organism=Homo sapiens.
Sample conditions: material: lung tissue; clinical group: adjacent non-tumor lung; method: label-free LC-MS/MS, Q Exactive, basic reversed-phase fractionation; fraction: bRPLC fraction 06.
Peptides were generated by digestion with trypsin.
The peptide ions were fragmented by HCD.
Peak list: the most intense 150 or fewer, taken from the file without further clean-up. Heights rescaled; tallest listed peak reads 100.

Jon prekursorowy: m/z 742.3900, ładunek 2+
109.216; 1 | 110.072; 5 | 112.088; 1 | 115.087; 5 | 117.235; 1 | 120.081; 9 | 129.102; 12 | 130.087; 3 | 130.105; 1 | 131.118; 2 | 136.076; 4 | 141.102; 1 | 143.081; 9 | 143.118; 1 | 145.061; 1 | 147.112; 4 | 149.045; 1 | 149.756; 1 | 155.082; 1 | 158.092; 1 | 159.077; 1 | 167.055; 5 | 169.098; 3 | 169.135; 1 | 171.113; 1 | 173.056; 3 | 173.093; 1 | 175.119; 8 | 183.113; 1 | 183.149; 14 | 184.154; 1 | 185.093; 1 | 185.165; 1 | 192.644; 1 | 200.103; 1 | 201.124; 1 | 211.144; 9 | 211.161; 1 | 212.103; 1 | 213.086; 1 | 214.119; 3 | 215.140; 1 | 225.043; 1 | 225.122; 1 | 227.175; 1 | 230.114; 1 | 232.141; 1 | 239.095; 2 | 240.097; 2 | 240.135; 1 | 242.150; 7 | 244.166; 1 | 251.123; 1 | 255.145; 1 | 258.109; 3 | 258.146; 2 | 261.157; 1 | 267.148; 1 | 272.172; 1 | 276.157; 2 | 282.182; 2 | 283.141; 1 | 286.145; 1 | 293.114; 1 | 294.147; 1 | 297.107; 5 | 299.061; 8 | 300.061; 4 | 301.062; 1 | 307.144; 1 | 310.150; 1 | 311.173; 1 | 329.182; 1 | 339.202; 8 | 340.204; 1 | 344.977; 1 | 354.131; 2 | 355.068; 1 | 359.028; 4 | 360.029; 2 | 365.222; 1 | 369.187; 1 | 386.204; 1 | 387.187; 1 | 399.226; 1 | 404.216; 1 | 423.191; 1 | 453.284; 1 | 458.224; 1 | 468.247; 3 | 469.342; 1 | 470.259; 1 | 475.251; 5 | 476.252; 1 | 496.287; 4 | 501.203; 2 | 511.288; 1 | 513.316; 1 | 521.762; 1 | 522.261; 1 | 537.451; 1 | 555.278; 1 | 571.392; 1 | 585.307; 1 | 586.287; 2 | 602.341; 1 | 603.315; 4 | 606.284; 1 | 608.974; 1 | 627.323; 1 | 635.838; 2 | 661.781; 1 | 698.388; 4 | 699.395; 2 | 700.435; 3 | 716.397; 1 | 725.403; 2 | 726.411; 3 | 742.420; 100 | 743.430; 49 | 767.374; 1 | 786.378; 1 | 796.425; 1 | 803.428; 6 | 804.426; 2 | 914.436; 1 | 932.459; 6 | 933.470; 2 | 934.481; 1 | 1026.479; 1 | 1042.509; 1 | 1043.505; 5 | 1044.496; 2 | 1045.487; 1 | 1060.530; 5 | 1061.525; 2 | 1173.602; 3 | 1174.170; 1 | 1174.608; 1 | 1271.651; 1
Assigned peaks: a1 = 115.09, y1-18 = 129.10, y1-17 = 130.09, y1-18 isotope = 130.11, b1 = 143.08, y1 = 147.11, b2 = 214.12, y2-18 = 258.15, y2 = 276.16, internal APL = 282.18, b3 = 311.17, internal SIQ = 329.18, internal PLQ = 339.20, internal PLQ isotope = 340.20, y3-18 = 386.20, y3-17 = 387.19, y3 = 404.22, y4-17 = 458.22, internal PLQE = 468.25, y4 = 475.25, y4 isotope = 476.25, y9-18^2 = 521.76, y9-18^2 isotope = 522.26, internal PLQES = 555.28, y5-18 = 585.31, y5-17 = 586.29, y5 = 603.32, y11-17^2 = 627.32, y11^2 = 635.84, y6-18 = 698.39, y6-18 isotope = 699.40, y6 = 716.40, y7 = 803.43, y7 isotope = 804.43, y8 = 932.46, y8 isotope = 933.47, y8 2nd isotope = 934.48, y9-18 = 1042.51, y9-17 = 1043.51, y9 = 1060.53, y9 isotope = 1061.53, y10 = 1173.60, y10 isotope = 1174.61
Call: (+43.01)-VAPLQESIQAQEK - 99%
Formula: C63H106N18O23
Precursor mass error: -1.6 ppm
Cleavages seen: 12 of 12
Species: Homo sapiens
Neutral mass: 1482.765 Da